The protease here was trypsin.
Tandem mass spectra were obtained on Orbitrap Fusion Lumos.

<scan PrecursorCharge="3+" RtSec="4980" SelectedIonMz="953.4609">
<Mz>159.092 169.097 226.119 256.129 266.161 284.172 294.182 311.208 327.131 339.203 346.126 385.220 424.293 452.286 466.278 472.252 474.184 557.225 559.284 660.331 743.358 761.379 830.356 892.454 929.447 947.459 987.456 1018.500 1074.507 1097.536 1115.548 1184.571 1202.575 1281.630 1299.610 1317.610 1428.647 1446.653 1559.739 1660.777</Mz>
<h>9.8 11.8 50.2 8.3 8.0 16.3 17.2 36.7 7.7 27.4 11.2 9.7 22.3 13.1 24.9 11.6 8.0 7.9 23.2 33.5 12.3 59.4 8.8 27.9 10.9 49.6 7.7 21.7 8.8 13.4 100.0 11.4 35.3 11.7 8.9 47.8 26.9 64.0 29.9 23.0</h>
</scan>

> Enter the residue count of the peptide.
Residues: 27.

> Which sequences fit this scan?
GPALLSSVTEDQTIEDSPAWTTSSTHK 99%

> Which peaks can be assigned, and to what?
1115.55 y10; 1446.65 y13; 761.38 y7; 226.12 b3; 947.46 y8; 1317.61 y12; 311.21 a4; 1202.58 y11; 660.33 y6; 1559.74 y14; 339.20 b4; 1428.65 y13-H2O; 559.28 y5; 1660.78 y15; 424.29 a5; 1018.50 y9; 284.17 y2; 1097.54 y10-H2O; 452.29 b5; 169.10 int(PA); 1281.63 b13-H2O; 472.25 y4; 1184.57 y11-H2O; 346.13 int(TED); 929.45 y8-H2O; 159.09 W immonium; 385.22 y3; 256.13 int(SPA); 474.18 int(TEDQ); 266.16 y2-H2O

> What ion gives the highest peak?
What appears at m/z 1115.548 is y10, namely the last 10 residues (PAWTTSSTHK), charge 1+.